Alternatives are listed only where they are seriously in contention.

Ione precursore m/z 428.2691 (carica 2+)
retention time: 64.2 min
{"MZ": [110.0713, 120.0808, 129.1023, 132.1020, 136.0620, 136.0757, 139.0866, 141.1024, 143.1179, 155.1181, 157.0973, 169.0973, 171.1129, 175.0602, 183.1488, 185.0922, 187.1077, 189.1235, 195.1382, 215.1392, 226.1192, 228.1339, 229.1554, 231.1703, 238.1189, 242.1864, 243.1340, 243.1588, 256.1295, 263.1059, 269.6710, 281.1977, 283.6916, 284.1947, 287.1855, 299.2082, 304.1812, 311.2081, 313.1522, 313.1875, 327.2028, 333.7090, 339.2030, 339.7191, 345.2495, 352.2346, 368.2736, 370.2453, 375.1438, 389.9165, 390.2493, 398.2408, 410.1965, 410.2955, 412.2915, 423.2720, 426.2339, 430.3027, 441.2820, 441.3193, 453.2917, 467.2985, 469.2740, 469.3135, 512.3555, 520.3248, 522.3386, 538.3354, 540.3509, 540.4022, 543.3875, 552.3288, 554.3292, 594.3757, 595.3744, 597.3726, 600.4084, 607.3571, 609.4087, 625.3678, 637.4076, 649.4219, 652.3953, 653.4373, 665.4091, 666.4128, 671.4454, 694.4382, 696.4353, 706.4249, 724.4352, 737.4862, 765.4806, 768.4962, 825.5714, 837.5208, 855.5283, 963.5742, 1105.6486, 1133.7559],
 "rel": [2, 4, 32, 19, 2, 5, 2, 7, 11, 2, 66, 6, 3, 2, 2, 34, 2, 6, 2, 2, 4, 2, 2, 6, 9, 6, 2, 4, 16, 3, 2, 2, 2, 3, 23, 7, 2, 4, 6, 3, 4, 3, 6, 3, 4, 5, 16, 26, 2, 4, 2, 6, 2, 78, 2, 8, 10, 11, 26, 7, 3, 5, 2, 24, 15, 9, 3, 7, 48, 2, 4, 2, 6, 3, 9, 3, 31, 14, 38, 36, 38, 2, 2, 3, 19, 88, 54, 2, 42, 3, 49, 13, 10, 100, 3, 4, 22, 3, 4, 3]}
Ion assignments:
132.1020  y1 +L
231.1703  y2 +V
430.3027  y4 +KA
543.3875  y5 +L
600.4084  y6 +G
671.4454  y7 +A
768.4962  y8 +P
185.0922  b2 +SP
256.1295  b3 +A
313.1522  b4 +G
426.2339  b5 +L
554.3292  b6 +K
625.3678  b7 +A
313.1875  b7++
724.4352  b8 +V
284.1947  y3-H2O
412.2915  y4-H2O
238.1189  b3-H2O
607.3571  b7-H2O
304.1812  b7-H2O++
706.4249  b8-H2O
157.0973  a2
228.1339  a3
398.2408  a5
597.3726  a7
855.5283  precursor
226.1192  int PAG
299.2082  int GLK
339.2030  int PAGL
370.2453  int AGLK
467.2985  int PAGLK
538.3354  int PAGLKA
ID: SPAGLKAVL [very high]
Modified residues: none
Precursor mass error: +1.3 ppm
Share of listed intensity explained: 45%
Backbone bonds with an ion: 8 of 8
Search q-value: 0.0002
Protein match: Integrator complex subunit 5 (INTS5, Q6P9B9)
Residues: 681-689
Observed mass: 854.524 Da

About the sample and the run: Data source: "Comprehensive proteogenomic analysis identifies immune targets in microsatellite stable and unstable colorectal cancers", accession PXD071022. Biological source: Homo sapiens. Sample conditions: material: primary tumor tissue (colon); clinical group: colorectal adenocarcinoma; extract: HLA class I peptides (W6/32 immunoprecipitation). No digest: the peptides were measured without adding a protease. Analysis was carried out on Orbitrap Ascend.